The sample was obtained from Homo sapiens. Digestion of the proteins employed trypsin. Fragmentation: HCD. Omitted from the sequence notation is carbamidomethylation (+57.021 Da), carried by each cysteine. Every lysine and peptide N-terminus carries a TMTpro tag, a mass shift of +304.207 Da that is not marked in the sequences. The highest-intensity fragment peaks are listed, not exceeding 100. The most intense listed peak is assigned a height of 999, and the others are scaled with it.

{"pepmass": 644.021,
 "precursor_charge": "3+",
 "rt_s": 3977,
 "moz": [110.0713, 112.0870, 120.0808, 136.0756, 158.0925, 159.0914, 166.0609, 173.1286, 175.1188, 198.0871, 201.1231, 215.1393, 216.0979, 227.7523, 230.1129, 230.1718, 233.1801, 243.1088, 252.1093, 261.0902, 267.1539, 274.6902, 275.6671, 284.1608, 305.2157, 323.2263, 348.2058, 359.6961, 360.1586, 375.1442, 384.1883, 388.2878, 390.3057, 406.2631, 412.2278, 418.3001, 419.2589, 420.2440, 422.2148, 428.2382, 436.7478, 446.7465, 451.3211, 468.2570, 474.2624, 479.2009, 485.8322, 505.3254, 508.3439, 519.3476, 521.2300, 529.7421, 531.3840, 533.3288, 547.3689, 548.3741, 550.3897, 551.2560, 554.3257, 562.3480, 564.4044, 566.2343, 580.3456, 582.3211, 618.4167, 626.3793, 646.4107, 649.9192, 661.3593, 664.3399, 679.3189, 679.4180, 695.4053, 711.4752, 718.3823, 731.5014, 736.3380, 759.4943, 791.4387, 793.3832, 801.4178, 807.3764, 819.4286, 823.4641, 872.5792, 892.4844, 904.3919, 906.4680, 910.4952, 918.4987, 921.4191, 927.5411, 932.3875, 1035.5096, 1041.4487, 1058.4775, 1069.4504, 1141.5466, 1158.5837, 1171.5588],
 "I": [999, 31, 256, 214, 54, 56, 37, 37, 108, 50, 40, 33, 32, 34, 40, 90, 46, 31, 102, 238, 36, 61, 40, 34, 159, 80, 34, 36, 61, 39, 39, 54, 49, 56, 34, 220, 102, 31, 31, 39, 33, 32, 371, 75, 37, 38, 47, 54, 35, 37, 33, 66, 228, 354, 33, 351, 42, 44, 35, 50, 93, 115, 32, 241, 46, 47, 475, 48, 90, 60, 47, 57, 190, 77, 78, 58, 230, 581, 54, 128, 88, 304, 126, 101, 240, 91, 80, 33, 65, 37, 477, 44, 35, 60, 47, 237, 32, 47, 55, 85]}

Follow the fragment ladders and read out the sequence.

Taking the precursor at m/z 644.021 with its charge of 3+, we get a neutral mass of 1929.041 Da.

Take water plus a proton (19.018) as the start and read the y series from the C-terminus:
y1 175.1188: +156.1010 = R
y(n) 479.2009: +304.0821 = an unassigned stretch
y(n) 566.2343: +87.0334 = S
y(n) 679.3189: +113.0846 = L/I
y(n) 736.3380: +57.0191 = G
y(n) 807.3764: +71.0384 = A
y(n) 921.4191: +114.0427 = N
y(n) 1058.4775: +137.0584 = H
y(n) 1171.5588: +113.0813 = L/I
Last y ion to whole peptide (MH+): 758.49 = an unassigned stretch

b ladder (N-terminus first), start = proton (1.007):
b1 418.3001: +417.2928 = L/I with the terminal +304.21
b2 533.3288: +115.0287 = D
b3 646.4107: +113.0819 = L/I
b4 759.4943: +113.0836 = L/I
b5 872.5792: +113.0849 = L/I

These steps get as far as LDLLLHNAGLS[gap 304.0821]R, leaving the gaps open. Any L could be I.

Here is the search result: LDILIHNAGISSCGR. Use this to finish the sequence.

SC(cam)G accounts for the 304.0821 gap (calc. 304.084).
The whole peptide comes to 1929.043 Da, against 1929.041 measured.

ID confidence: near certain
Matched peaks:
| m/z | ion |
|---|---|
| 110.0713 | H immonium |
| 759.4943 | b(4) |
| 921.4191 | y(9) |
| 646.4107 | b(3) |
| 533.3288 | b(2) |
| 807.3764 | y(8) |
| 872.5792 | b(5) |
| 1058.4775 | y(10) |
| 736.3380 | y(7) |
| 418.3001 | b(1) |
| 305.2157 | tag ion |
| 566.2343 | y(5) |
| 175.1188 | y(1) |
| 252.1093 | internal HN |
| 1171.5588 | y(11) |
| 904.3919 | y(9)-NH3 |
| 529.7421 | y(10)++ |
| 360.1586 | y(7)-NH3++ |
| 731.5014 | a(4) |
| 505.3254 | b(6)++ |
| 158.0925 | y(1)-NH3 |
| 562.3480 | b(7)++ |
| 390.3057 | a(1) |
| 626.3793 | b(9)++ |
| 1041.4487 | y(10)-NH3 |
| 679.3189 | y(6) |
| 618.4167 | a(3) |
| 201.1231 | internal IS |
| 375.1442 | y(3)-NH3 |
| 479.2009 | y(4) |
| 173.1286 | internal IS-CO |
| 521.2300 | y(10)-NH3++ |
| 112.0870 | R-NH3 immonium |
| 243.1088 | internal NAG |